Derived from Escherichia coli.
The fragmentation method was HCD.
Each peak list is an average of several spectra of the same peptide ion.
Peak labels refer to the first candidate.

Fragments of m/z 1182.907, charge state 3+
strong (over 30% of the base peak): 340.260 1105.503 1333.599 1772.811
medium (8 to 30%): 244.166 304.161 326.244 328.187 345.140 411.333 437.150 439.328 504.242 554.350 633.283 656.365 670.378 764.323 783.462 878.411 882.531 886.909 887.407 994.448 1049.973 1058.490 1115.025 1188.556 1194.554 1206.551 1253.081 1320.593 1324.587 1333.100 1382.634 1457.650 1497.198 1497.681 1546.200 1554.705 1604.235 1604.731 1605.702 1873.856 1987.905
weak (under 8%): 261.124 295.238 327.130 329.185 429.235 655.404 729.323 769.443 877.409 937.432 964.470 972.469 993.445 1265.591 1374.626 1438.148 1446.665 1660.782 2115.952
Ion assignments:
  304.161 y2
  504.242 y4
  633.283 y5
  764.323 y6
  877.409 y7
  1105.503 y9
  1206.551 y10
  1320.593 y11
  1457.650 y12
  729.323 y12 2+
  1604.731 y13
  1772.811 y15
  886.909 y15 2+
  1873.856 y16
  937.432 y16 2+
  1987.905 y17
  994.448 y17 2+
  2115.952 y18
  1058.490 y18 2+
  1115.025 y19 2+
  1188.556 y20 2+
  1253.081 y21 2+
  1333.100 y22 2+
  1382.634 y23 2+
  1446.665 y24 2+
  1497.198 y25 2+
  1554.705 y26 2+
  1604.235 y27 2+
  1660.782 y28 2+
  340.260 b3
  439.328 b4
  554.350 b5
  655.404 b6
  783.462 b7
  882.531 b8
  1049.973 y18-NH3 2+
  1324.587 y22-NH3 2+
  1438.148 y24-NH3 2+
  1546.200 y26-NH3 2+
  411.333 a4
  326.244 internal ILV
  327.130 internal DTQ-H2O
  328.187 internal LVD
  329.185 internal TQV
  345.140 internal DTQ
  429.235 internal LVDT
  437.150 internal C(cam)EF
  887.407 y15 2+ isotope
  1333.599 y22 2+ isotope
  1497.681 y25 2+ isotope
Peptide: LILVDTQVC(cam)EFIQNTPAFHNTPMLMEAEER (prob. 99%)
PTMs: carbamidomethylation on C9
Elemental formula: C155H244N40O49S3
Monoisotopic mass: 3545.6993 Da
Cleavages seen: 24 of 29
Source protein: Uncharacterized protein YfeD (yfeD, P27238)
Taxon: Escherichia coli
Stretches of unproven order: P16-A17, P22-M23, A27-E28, E29-R30